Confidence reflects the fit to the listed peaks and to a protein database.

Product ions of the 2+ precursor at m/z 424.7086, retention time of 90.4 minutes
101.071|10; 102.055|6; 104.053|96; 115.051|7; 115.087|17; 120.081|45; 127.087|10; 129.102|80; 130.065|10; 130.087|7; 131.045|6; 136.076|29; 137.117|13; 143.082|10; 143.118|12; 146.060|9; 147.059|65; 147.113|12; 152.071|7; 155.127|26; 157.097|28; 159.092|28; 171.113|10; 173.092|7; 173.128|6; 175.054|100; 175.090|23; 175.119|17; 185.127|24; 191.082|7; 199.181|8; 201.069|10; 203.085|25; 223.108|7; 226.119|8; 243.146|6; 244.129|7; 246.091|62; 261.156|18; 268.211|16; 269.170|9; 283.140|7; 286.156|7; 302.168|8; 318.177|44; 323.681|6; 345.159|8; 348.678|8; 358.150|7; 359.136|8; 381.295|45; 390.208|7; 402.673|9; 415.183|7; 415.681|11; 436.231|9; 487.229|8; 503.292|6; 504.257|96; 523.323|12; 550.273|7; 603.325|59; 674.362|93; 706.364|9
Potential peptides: {"[Carbamyl]-MAVWGNK": "almost certain, 99%"}
Molecular formula: C37H57N11O10S
Matched intensity: 60%
Bond coverage: 6 of 6
Neutral mass: 847.403 Da
Assignments: M immonium 104.053, y1-H2O+ 129.102, y1-NH3+ 130.087, int. AV-CO 143.118, a1+ 147.059, y1+ 147.113, W immonium 159.092, int. AV 171.113, b1+ 175.054, y2-H2O+ 243.146, y2-NH3+ 244.129, b2+ 246.091, y2+ 261.156, int. VW 286.156, y5++ 302.168, y3+ 318.177, b3+ 345.159, int. WGN 358.150, y4-NH3+ 487.229, y4+ 504.257, y5+ 603.325, y6+ 674.362

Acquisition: Organism(s): Homo sapiens. Experimental condition: material: cells; strain: 143B.TK- and its rho0 derivative (mixed); method: SILAC labelling, Q Exactive; silac mix: rho0 cells versus parental 143B.TK- cells. The proteins had been digested by trypsin. The fragments were produced by HCD.